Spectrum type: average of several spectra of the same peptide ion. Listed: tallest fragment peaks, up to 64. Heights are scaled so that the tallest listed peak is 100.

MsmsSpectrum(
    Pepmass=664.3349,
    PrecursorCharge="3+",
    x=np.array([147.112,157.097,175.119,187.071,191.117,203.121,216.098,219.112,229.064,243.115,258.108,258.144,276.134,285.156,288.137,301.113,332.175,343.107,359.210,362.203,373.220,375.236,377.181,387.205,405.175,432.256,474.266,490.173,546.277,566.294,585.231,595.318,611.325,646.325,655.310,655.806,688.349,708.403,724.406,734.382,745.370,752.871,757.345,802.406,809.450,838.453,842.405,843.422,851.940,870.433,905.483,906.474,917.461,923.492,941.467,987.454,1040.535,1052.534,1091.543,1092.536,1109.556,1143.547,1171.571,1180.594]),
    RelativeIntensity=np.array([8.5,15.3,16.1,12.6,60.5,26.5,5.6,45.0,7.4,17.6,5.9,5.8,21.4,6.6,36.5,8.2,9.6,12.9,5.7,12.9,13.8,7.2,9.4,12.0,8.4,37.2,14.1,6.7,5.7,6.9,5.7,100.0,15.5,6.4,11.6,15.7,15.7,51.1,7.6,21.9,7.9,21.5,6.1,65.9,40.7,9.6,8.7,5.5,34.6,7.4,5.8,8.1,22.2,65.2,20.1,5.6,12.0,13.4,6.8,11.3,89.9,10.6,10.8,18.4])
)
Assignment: GVMVVEERENIAPGF[Deamidated]SQK 90%
Formula: C86H139N23O29S | Intensity explained: 10% | Bond coverage: 7 of 17 | Order taken from the database: G1-V2, V5-R8, E9-N10, I11-F15, S16-Q17
Fragment ions:
ion	m/z
y1 +K	147.112
y3 +SQ	362.203
y10	1091.543
b2 +GV	157.097
b3 +M	288.137
b4 +V	387.205
b10	1143.547
y2-NH3	258.144
y15-H2O 2+	843.422
a4	359.210

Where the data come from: Sample species: Escherichia coli. The method of fragmentation was HCD.